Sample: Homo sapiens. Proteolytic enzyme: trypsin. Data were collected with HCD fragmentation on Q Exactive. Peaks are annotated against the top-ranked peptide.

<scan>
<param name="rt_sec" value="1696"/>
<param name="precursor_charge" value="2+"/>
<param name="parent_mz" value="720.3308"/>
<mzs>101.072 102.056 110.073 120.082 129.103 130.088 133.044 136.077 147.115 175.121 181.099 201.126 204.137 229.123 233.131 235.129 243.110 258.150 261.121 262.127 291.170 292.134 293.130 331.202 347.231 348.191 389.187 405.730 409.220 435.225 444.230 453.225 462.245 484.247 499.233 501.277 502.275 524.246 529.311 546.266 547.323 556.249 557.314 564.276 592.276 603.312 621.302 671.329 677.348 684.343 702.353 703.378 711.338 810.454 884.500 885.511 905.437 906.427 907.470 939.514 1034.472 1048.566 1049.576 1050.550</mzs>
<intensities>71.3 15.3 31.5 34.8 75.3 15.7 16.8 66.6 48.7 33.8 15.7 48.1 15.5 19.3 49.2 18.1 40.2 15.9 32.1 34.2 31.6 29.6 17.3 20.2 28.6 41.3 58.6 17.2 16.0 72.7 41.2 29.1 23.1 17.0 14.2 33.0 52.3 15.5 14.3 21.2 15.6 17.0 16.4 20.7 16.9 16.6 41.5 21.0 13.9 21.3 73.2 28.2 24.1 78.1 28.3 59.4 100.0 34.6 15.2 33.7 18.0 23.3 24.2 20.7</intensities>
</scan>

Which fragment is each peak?
y1 +R = 175.121, y3 +FS = 409.220, y4 +D = 524.246, y7 +PHF = 905.437, y7²⁺ = 453.225, y8 +E = 1034.472, b3 +GGQ = 243.110, imm Q = 101.072, imm E = 102.056, imm H = 110.073, imm F = 120.082, imm Y = 136.077

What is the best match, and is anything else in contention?
GGQYEPHFDFSR
How sure: almost certain

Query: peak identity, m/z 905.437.
The peak at m/z 905.437 is assigned to y7, which represents the last 7 residues (PHFDFSR), charge 1+.

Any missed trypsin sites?
No.